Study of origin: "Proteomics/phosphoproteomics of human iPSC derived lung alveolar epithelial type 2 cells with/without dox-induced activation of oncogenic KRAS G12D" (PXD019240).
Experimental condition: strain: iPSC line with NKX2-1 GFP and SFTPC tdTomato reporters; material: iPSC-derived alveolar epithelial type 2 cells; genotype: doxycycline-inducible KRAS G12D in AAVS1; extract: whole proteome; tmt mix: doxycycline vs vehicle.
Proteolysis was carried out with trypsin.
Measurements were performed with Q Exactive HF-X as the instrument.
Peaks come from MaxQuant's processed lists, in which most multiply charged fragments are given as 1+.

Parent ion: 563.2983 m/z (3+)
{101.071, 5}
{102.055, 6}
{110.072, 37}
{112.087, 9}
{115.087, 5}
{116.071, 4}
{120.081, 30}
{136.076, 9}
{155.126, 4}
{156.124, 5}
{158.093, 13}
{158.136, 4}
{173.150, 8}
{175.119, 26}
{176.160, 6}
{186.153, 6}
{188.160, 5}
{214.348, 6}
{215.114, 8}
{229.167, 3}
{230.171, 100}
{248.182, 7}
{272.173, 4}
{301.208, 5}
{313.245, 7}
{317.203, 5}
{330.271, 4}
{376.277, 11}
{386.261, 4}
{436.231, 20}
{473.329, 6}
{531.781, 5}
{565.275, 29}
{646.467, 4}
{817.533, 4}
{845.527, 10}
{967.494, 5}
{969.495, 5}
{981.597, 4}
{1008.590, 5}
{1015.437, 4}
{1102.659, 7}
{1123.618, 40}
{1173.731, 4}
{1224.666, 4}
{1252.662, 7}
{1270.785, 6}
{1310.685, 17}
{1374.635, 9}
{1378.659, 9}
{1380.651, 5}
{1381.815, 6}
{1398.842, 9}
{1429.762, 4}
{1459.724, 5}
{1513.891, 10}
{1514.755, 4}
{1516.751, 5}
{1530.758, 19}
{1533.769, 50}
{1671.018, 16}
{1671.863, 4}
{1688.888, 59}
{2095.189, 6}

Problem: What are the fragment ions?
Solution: 175.119 y_1, 436.231 y_4, 565.275 y_5, 317.203 b_1, 845.527 b_4, 1008.590 b_5, 1123.618 b_6, 1252.662 b_7, 158.093 y_1-NH3, 215.114 y_2-NH3, 646.467 a_2, 817.533 a_4, 1224.666 a_7, 102.055 imm(E), 112.087 imm(R-NH3), 120.081 imm(F), 136.076 imm(Y), 230.171 tag ion

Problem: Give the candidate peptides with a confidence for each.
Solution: [TMT6plex]-SK[TMT6plex]GNYDEGFGR
Reliability: very high, 99%

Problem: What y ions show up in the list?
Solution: y1, y4 and y5.

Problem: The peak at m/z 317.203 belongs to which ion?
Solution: That's b_1 at m/z 317.203, in other words the first residue (S), charge 1+.